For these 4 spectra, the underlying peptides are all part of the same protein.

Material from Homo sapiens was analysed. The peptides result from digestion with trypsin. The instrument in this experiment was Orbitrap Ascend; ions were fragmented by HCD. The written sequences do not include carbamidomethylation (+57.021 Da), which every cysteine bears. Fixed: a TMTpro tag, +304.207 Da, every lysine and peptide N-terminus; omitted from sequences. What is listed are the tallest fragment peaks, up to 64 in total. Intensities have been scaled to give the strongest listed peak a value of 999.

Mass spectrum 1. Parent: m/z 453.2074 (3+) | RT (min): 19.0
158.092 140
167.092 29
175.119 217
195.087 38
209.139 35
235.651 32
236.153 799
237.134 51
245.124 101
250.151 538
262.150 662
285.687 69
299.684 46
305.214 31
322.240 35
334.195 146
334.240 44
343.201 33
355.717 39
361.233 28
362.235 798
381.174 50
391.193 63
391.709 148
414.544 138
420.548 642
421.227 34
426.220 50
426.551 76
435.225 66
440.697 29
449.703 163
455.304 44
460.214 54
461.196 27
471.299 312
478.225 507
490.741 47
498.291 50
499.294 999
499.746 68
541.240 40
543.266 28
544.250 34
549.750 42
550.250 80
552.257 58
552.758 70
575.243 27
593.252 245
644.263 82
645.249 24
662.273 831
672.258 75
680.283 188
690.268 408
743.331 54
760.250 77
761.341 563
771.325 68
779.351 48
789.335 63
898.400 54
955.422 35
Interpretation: GHVS[+79.9663]DSESR
Probability correct: 99%
Peak labels: 175.119 -> y1; 262.150 -> y2; 391.193 -> y3; 478.225 -> y4; 593.252 -> y5; 760.250 -> y6; 362.235 -> b1; 499.294 -> b2; 250.151 -> b2++; 299.684 -> b3++; 440.697 -> b5++; 158.092 -> y1-NH3; 245.124 -> y2-NH3; 460.214 -> y4-H2O; 461.196 -> y4-NH3; 575.243 -> y5-H2O; 662.273 -> y6-H3PO4; 761.341 -> y7-H3PO4; 381.174 -> y7-H3PO4++; 898.400 -> y8-H3PO4; 449.703 -> y8-H3PO4++; 334.195 -> b4-H3PO4++; 391.709 -> b5-H3PO4++; 435.225 -> b6-H3PO4++; 499.746 -> b7-H3PO4++; 543.266 -> b8-H3PO4++; 334.240 -> a1; 471.299 -> a2; 420.548 -> parent-H3PO4+++; 209.139 -> internal HV-CO; 237.134 -> internal HV; 305.214 -> cleaved tag

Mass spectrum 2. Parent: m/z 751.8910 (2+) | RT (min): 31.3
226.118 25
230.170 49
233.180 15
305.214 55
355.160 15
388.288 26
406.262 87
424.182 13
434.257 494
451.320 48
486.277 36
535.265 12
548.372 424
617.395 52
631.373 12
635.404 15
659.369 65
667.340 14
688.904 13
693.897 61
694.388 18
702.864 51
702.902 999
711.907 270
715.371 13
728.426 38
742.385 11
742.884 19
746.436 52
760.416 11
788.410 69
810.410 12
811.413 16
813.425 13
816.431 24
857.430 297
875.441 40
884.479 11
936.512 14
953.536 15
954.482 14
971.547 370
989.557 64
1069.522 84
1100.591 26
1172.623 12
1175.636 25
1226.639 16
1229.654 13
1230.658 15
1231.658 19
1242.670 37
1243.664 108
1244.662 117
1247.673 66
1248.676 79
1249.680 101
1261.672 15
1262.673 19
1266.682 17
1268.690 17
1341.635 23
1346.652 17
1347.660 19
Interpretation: EPQES[+79.9663]PK
Probability correct: 99%
Peak labels: 451.320 -> y1; 548.372 -> y2; 715.371 -> y3; 1069.522 -> y6; 535.265 -> y6++; 434.257 -> b1; 659.369 -> b3; 788.410 -> b4; 617.395 -> y3-H3PO4; 746.436 -> y4-H3PO4; 971.547 -> y6-H3PO4; 486.277 -> y6-H3PO4++; 857.430 -> b5-H3PO4; 954.482 -> b6-H3PO4; 406.262 -> a1; 631.373 -> a3; 760.416 -> a4; 702.902 -> parent-H3PO4++; 742.884 -> parent-H2O++; 226.118 -> internal PQ; 355.160 -> internal PQE; 305.214 -> cleaved tag

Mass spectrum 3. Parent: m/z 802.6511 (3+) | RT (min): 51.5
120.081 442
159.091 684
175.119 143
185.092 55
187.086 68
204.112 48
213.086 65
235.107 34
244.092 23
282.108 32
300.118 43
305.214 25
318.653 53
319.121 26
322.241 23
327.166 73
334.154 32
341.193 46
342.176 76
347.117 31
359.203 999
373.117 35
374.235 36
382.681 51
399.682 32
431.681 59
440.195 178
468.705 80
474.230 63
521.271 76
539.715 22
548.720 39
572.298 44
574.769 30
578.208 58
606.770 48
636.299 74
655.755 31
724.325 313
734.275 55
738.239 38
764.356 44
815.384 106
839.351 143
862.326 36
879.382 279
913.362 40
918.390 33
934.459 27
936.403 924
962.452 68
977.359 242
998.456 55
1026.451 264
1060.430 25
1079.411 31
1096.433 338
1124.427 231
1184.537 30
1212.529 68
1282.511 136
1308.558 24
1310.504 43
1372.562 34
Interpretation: S[+79.9663]M[+15.9949]DQDFWCPDSYDPSR
Probability correct: 99%
Peak labels: 175.119 -> y1; 359.203 -> y3; 474.230 -> y4; 724.325 -> y6; 839.351 -> y7; 936.403 -> y8; 468.705 -> y8++; 1096.433 -> y9; 548.720 -> y9++; 1282.511 -> y10; 734.275 -> b3; 862.326 -> b4; 977.359 -> b5; 1124.427 -> b6; 1310.504 -> b7; 341.193 -> y3-H2O; 342.176 -> y3-NH3; 918.390 -> y8-H2O; 1079.411 -> y9-NH3; 539.715 -> y9-H2O++; 521.271 -> b2-H3PO4; 636.299 -> b3-H3PO4; 764.356 -> b4-H3PO4; 879.382 -> b5-H3PO4; 913.362 -> b5-CH4SO; 1026.451 -> b6-H3PO4; 1060.430 -> b6-CH4SO; 1212.529 -> b7-H3PO4; 1372.562 -> b8-H3PO4; 185.092 -> internal PS; 213.086 -> internal PD; 244.092 -> internal DQ; 282.108 -> internal PDS-H2O; 300.118 -> internal PDS; 319.121 -> internal WC-CO; 334.154 -> internal FW; 347.117 -> internal WC; 373.117 -> internal CPD; 578.208 -> internal PDSYD; 120.081 -> Imm-F; 159.091 -> Imm-W; 305.214 -> cleaved tag

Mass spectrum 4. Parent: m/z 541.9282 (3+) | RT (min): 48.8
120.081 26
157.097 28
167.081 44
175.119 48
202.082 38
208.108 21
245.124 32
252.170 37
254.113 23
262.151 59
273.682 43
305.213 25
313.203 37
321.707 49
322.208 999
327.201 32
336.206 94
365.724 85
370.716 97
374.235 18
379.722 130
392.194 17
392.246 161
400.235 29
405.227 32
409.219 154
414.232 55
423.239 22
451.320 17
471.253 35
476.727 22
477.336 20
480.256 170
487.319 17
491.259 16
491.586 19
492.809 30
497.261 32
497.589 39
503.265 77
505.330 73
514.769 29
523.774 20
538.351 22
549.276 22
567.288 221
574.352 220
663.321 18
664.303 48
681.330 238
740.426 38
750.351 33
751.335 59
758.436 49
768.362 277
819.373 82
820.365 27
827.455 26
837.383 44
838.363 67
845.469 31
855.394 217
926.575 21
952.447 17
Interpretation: SLS[+79.9663]PSSNSAFSR
Probability correct: 99%
Peak labels: 175.119 -> y1; 262.151 -> y2; 409.219 -> y3; 480.256 -> y4; 567.288 -> y5; 681.330 -> y6; 768.362 -> y7; 855.394 -> y8; 952.447 -> y9; 476.727 -> y9++; 392.246 -> b1; 505.330 -> b2; 245.124 -> y2-NH3; 392.194 -> y3-NH3; 549.276 -> y5-H2O; 663.321 -> y6-H2O; 664.303 -> y6-NH3; 750.351 -> y7-H2O; 751.335 -> y7-NH3; 837.383 -> y8-H2O; 838.363 -> y8-NH3; 487.319 -> b2-H2O; 574.352 -> b3-H3PO4; 758.436 -> b5-H3PO4; 845.469 -> b6-H3PO4; 477.336 -> a2; 202.082 -> internal SN; 120.081 -> Imm-F; 305.213 -> cleaved tag

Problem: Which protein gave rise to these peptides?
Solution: Junctional cadherin 5-associated protein (JCAD, Q9P266).

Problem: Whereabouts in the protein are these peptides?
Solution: GHVSDSESR (64-72), SLSPSSNSAFSR (755-766), EPQESPK (998-1004), SMDQDFWCPDSYDPSR (1340-1355).

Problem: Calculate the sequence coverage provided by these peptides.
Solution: 44 of 1359 residues, which is 3%.